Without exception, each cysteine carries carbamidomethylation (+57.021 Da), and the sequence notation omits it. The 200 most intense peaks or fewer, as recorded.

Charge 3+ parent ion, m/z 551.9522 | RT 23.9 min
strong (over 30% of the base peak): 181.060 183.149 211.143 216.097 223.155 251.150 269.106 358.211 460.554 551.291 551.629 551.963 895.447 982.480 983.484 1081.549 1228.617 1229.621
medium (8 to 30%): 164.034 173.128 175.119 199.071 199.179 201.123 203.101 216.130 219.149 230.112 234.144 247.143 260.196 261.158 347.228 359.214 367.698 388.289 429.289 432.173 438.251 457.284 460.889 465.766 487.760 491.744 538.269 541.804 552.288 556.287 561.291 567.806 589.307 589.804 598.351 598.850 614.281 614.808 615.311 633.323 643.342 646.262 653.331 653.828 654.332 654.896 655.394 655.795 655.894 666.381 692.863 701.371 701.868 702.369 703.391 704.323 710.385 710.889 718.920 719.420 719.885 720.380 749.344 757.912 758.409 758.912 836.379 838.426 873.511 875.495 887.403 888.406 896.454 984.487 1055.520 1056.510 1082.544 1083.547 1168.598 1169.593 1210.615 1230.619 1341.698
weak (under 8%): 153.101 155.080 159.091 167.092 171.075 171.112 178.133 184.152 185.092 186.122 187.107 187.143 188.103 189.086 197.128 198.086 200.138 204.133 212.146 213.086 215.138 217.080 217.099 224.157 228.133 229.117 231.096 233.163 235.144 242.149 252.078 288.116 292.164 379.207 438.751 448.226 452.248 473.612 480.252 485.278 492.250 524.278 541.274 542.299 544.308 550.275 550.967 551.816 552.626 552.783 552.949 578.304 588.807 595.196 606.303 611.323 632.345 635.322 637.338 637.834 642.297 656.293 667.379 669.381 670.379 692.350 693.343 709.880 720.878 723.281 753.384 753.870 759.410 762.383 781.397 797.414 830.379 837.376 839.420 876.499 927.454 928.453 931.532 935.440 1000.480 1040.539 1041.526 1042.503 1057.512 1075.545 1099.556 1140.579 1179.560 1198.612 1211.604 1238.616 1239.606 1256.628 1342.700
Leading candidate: SQPLFVSGGDDYKIK - almost certain
PTMs: none
Chemical formula: C75H116N18O24
Calculated mass: 1652.8410 Da
Share of listed intensity explained: 27%
Neutral mass: 1652.835 Da
Fragment assignments: 260.196 -> y2, 388.289 -> y3, 666.381 -> y5, 838.426 -> y7, 895.447 -> y8, 448.226 -> y8(2+), 982.480 -> y9, 491.744 -> y9(2+), 1081.549 -> y10, 541.274 -> y10(2+), 1228.617 -> y11, 614.808 -> y11(2+), 1341.698 -> y12, 719.885 -> y13(2+), 480.252 -> y13(3+), 216.097 -> b2, 1210.615 -> y11-H2O, 606.303 -> y11-NH3(2+), 198.086 -> b2-H2O, 199.071 -> b2-NH3, 188.103 -> a2, 358.211 -> internal PLF, 544.308 -> internal PLFVS, 217.099 -> b2 M+1, 359.214 -> internal PLF M+1, 492.250 -> y9(2+) M+1, 615.311 -> y11(2+) M+1, 667.379 -> y5 M+1, 896.454 -> y8 M+1, 983.484 -> y9 M+1, 984.487 -> y9 M+2, 1082.544 -> y10 M+1, 1083.547 -> y10 M+2, 1229.621 -> y11 M+1, 1230.619 -> y11 M+2, 1342.700 -> y12 M+1

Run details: Taxonomy: Nicotiana benthamiana. Sample conditions: material: leaf; treatment: vehicle (DMSO). Proteins were digested with trypsin. Mass spectrometer Q Exactive, fragmentation HCD.